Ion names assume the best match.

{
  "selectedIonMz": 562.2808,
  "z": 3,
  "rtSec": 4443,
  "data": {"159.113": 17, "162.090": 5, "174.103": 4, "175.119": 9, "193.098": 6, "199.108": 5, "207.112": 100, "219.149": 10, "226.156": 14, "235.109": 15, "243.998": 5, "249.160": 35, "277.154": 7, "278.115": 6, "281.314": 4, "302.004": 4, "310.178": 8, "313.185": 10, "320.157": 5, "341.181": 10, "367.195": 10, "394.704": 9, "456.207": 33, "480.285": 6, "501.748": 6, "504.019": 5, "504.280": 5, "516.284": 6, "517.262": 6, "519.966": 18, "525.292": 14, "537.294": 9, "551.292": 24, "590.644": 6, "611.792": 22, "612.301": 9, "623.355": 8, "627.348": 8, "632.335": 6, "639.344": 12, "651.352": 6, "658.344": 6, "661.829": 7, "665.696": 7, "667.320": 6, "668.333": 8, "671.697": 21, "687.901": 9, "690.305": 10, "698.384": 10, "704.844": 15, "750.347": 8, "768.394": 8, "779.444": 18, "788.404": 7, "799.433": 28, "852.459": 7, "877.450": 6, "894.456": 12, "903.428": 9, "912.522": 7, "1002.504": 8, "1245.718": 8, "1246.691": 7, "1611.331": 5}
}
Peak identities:
- 175.119: y1
- 651.352: y5
- 788.404: y6
- 394.704: y6++
- 903.428: y7
- 1002.504: y8
- 501.748: y8++
- 611.792: y10++
- 704.844: y12++
- 277.154: b2
- 249.160: a2
Sequence: YISVGYVDHTEFVR (99%)
PTMs: none
Formula: C78H113N19O23
Calculated mass: 1683.8257 Da
Backbone bonds with an ion: 7 of 13

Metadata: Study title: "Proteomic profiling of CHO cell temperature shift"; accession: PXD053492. The analysed material came from Cricetulus griseus. Recorded for this sample: strain: CHO-K1 (monoclonal antibody producing); material: cells; medium: SFM-II; treatment: 37 °C (no shift). The enzyme used for digestion was trypsin. The instrument was Orbitrap Eclipse, and the fragmentation method was HCD.